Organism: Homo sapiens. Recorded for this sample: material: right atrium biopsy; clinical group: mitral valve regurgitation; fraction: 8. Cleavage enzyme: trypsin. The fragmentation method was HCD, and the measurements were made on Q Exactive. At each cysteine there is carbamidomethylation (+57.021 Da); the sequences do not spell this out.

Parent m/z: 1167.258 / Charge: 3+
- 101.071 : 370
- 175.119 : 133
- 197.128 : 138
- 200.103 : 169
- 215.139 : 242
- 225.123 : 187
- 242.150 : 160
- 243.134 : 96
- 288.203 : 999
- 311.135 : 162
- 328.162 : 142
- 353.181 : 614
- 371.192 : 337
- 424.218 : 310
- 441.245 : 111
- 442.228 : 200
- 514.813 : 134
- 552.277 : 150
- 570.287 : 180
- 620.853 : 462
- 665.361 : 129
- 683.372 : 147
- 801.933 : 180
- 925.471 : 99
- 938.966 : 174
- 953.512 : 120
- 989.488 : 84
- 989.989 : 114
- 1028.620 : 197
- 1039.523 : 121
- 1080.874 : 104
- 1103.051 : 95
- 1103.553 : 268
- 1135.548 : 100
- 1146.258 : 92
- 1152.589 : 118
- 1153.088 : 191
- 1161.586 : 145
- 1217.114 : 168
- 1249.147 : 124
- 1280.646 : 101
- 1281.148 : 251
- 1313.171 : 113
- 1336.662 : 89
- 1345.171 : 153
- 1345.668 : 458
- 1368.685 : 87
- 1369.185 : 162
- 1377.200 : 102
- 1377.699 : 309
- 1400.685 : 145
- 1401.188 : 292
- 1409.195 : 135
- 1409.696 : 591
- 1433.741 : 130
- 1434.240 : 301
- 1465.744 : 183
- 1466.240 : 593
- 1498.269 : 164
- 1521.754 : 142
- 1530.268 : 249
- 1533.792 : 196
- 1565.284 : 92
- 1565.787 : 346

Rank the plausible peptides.
ELQAQLQEQQVQVEMDM[Oxidation]SKPDLTAALRDIR (confidence 95%); or ELQAQLQEQQVQVEM[Oxidation]DMSKPDLTAALRDIR (confidence 5%)
The peaks do not settle the modification site.

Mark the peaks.
m/z 175.119: y1+
m/z 288.203: y2+
m/z 1028.620: y9+
m/z 514.813: y9++
m/z 620.853: y11++
m/z 801.933: y14++
m/z 989.488: y17++
m/z 1103.051: y19++
m/z 1152.589: y20++
m/z 1280.646: y22++
m/z 1345.171: y23++
m/z 1409.195: y24++
m/z 1465.744: y25++
m/z 1565.284: y27++
m/z 243.134: b2+
m/z 371.192: b3+
m/z 442.228: b4+
m/z 570.287: b5+
m/z 683.372: b6+
m/z 1313.171: y23-CH4SO++
m/z 1336.662: y23-NH3++
m/z 1377.200: y24-CH4SO++
m/z 1400.685: y24-NH3++
m/z 1433.741: y25-CH4SO++
m/z 225.123: b2-H2O+
m/z 353.181: b3-H2O+
m/z 424.218: b4-H2O+
m/z 552.277: b5-H2O+
m/z 665.361: b6-H2O+
m/z 215.139: a2+
m/z 1161.586: parent-NH3+++
m/z 200.103: internal QA
m/z 242.150: internal LQ
m/z 328.162: internal QAQ
m/z 441.245: internal LQAQ
m/z 101.071: Q immonium
m/z 989.989: y17++ isotope
m/z 1153.088: y20++ isotope
m/z 1281.148: y22++ isotope
m/z 1345.668: y23++ isotope
m/z 1377.699: y24-CH4SO++ isotope
m/z 1401.188: y24-NH3++ isotope
m/z 1434.240: y25-CH4SO++ isotope
m/z 1466.240: y25++ isotope

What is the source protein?
Desmin (DES, P17661), residues 249 to 278.

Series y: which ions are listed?
y1, y2, y9, y11, y14, y17, y19, y20, y22, y23, y24, y25 and y27.